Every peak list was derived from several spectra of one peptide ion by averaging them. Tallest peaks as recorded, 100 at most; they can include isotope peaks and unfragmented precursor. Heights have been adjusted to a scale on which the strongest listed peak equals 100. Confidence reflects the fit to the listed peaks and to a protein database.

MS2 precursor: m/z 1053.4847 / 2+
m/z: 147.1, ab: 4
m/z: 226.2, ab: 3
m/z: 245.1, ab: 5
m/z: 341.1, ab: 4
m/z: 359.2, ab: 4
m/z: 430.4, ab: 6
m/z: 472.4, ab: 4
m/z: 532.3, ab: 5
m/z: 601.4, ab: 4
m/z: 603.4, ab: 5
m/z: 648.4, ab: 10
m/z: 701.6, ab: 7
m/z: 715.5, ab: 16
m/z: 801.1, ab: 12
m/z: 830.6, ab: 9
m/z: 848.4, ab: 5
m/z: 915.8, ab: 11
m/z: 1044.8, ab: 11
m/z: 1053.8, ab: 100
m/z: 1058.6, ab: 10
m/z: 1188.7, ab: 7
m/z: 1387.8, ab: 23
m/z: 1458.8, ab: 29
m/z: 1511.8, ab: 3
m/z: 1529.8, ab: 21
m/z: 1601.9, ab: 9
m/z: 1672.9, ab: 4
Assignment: FESAAAAAAEEEVDDREAPK
Confidence: 90%
Other candidates: none
Backbone bonds with an ion: 9 of 19
Residues the ladder does not order: F1-E2, S3-A5, A9-E11, E12-V13, D15-P19
Identified fragments:
147.1: y1
226.2: y2-H2O
648.4: b7
701.6: b8-H2O
715.5: y6
801.1: y15++
830.6: y7
915.8: y18++
1044.8: parent-H2O++
1058.6: y9
1387.8: y12
1458.8: y13
1511.8: y14-H2O
1529.8: y14

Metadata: The analysed material came from Zea mays. Ions fragmented via HCD. Fragment tolerance: 0.5 m/z.